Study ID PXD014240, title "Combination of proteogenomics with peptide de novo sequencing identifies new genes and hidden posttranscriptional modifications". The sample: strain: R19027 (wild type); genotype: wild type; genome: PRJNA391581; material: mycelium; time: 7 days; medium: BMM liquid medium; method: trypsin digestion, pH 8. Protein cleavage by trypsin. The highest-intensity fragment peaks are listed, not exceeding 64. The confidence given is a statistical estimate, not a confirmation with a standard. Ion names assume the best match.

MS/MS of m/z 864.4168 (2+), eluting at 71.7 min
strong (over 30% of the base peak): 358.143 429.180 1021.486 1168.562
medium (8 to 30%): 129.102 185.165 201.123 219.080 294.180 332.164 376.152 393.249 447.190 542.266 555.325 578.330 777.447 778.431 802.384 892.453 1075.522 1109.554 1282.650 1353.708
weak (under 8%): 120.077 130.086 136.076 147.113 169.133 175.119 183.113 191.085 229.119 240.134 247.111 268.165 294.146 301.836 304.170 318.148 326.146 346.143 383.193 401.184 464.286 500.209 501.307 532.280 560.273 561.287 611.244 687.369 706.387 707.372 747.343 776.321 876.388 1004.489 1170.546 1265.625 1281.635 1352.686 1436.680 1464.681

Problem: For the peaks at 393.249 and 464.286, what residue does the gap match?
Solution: Difference 71.037, in line with alanine (A) (residue mass 71.037).

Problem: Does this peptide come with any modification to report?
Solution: Yes. Present: oxidation on M3.

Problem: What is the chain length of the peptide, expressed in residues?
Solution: Its length is 15 residues.

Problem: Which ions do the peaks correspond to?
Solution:
ion	m/z
y1-H2O	129.102
y1-NH3	130.086
y1	147.113
internal M[+15.9949]A-CO	191.085
a2	201.123
internal M[+15.9949]A	219.080
b2	229.119
internal VM[+15.9949]	247.111
y2	294.180
internal VM[+15.9949]A	318.148
internal M[+15.9949]AL	332.164
b3-H2O	358.143
b3	376.152
b4-CH4SO	383.193
y3	393.249
b4-H2O	429.180
b4	447.190
y4	464.286
a5	532.280
b5-H2O	542.266
b5	560.273
y5	578.330
y6	706.387
y8	892.453
y9	1021.486
y10	1168.562
y11	1281.635
y12	1352.686

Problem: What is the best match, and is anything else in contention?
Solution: EVM[+15.9949]ALFEDAQNAVFK
How sure: confident

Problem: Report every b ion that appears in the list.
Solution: b2, b3, b4 and b5.

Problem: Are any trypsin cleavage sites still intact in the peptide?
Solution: Zero.